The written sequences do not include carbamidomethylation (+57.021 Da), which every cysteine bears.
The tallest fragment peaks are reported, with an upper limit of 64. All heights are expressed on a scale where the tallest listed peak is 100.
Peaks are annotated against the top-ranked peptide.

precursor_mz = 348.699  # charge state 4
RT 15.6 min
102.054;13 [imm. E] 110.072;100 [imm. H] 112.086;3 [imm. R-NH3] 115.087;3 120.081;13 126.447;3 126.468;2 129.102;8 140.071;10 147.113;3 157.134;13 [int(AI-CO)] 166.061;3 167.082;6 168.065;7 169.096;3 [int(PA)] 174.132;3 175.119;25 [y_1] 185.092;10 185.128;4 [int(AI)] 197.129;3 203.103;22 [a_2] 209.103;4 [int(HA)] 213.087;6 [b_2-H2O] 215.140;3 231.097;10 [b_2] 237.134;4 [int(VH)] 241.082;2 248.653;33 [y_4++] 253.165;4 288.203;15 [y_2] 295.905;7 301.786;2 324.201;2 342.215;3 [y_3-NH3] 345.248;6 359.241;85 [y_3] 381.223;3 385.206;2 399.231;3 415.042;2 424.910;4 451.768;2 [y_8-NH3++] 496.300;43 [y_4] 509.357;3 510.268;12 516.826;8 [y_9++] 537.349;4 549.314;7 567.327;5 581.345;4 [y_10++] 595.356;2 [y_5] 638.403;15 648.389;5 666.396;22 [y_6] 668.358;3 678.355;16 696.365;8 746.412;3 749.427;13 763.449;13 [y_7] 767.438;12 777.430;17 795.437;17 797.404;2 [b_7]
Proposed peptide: TEEIRPAVHAIR
Confidence: secure
Lower-ranked matches: none
Calculated monoisotopic mass: 1390.7681 Da | Intensity explained: 63% | Cleavages seen: 9 of 11 | Taxon: Sordaria macrospora | Order not shown by the fragments: T1-E2, I4-R5

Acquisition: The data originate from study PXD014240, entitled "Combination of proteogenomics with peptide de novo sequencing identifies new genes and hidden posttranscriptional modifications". Source species: Sordaria macrospora. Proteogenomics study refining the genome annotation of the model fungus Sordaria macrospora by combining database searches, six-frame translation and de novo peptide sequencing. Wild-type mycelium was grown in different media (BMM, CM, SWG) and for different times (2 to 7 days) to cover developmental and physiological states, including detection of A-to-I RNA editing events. Recorded for this sample: strain: R19027 (wild type); genotype: wild type; genome: PRJNA391581; material: mycelium; time: 7 days; medium: BMM liquid medium; method: trypsin digestion, pH 8. Digestion was done with trypsin.